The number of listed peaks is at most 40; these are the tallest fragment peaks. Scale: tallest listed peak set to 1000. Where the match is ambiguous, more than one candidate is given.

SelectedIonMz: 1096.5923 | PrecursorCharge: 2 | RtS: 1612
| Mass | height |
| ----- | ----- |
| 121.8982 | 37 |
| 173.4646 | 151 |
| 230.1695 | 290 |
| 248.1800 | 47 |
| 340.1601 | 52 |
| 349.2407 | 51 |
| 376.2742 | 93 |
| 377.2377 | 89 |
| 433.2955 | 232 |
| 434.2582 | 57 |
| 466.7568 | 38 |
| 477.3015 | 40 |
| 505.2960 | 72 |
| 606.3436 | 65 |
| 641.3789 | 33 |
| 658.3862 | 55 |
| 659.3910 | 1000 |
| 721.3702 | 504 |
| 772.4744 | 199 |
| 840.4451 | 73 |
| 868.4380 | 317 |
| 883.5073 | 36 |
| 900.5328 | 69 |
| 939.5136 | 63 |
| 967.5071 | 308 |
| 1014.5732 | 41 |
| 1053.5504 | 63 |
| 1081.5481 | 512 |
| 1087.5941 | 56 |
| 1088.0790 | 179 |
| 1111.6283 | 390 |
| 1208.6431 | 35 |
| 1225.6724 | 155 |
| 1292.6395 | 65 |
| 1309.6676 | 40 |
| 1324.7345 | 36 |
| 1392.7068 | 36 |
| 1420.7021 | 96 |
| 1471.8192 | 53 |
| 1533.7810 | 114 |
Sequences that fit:
1. [TMT6plex]-FGATDFVNPNQLPEGK[TMT6plex]: 0.99
Mods: a TMT 6/10/11-plex tag on the N-terminus and a TMT 6/10/11-plex tag on K16
Calculated mass: 2191.1679 Da
Intensity explained: 93%
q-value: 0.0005
Measured neutral mass: 2191.170 Da
Peak labels:
cleaved tag	230.17
int PNQ	340.16
a1	349.24
y1	376.27
b1	377.24
y2	433.30
b2	434.26
a3	477.30
b3	505.30
b4	606.34
y4-18	641.38
y4	659.39
b5	721.37
y5	772.47
a6	840.45
b6	868.44
y6-17	883.51
y6	900.53
a7	939.51
b7	967.51
y7	1014.57
a8	1053.55
b8	1081.55
prec-17^2	1088.08
y8	1111.63
y9-17	1208.64
y9	1225.67
b10	1292.64
y10	1324.73
a11	1392.71
b11	1420.70
y11	1471.82
b12	1533.78

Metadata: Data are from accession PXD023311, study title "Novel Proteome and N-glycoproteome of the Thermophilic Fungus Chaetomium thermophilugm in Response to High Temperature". The specimen is from Thermochaetoides thermophila. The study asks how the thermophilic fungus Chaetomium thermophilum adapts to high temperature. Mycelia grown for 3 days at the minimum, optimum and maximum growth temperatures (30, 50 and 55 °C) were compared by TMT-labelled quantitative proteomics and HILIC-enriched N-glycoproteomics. Sample conditions: strain: CGMCC 3.17990; material: mycelium; medium: CCM medium; time: 3 days growth; temperature: 30, 50 and 55 °C mixed in one TMT set; fraction: 5. The sample was digested using trypsin. Fragmentation was carried out by HCD, with Q Exactive Plus as the instrument.